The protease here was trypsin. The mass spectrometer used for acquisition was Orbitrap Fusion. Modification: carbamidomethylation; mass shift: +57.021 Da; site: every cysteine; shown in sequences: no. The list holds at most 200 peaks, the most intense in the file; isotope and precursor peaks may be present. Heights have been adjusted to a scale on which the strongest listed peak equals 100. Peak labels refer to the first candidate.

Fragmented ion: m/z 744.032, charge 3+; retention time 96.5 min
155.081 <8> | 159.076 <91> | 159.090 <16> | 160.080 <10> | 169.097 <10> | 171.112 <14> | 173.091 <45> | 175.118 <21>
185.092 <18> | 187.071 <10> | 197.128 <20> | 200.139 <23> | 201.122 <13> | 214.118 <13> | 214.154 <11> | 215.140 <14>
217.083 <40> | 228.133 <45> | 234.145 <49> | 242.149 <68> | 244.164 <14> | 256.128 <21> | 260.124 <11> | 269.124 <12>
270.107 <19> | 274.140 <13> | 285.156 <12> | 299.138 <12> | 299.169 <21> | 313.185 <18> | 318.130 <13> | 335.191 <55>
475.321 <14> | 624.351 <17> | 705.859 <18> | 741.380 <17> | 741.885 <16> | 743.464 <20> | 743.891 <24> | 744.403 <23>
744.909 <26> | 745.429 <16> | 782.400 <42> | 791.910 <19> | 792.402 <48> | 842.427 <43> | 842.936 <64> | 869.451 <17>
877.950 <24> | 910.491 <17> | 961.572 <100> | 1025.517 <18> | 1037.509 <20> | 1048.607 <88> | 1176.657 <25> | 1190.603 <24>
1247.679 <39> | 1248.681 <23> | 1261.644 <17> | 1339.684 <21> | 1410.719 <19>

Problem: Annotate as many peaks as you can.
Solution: b2+ (159.076) | b2+ iso1 (160.080) | y2+ (234.145) | int(TAT-H2O) (256.128) | b3+ (260.124) | int(TAT) (274.140) | int(TDT) (318.130) | y3+ (335.191) | y13++ (705.859) | y14++ (741.380) | y14++ iso1 (741.885) | y7+ (782.400) | y15++ (791.910) | y16++ (842.427) | y16++ iso1 (842.936) | y17++ (877.950) | y8+ (910.491) | y9+ (1025.517) | y12+ (1339.684) | y13+ (1410.719)

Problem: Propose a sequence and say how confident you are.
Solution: {"SATDTATTAASNLDKNYGITSK": 0.99}

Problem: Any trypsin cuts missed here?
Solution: 1 skipped, after K15.

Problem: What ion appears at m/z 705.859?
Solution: Peak m/z 705.859 -> y13++: the last 13 residues (ASNLDKNYGITSK), charge 2+.

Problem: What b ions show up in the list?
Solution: b2 and b3.

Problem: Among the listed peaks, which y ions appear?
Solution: y2, y3, y7, y8, y9, y12, y13, y14, y15, y16 and y17.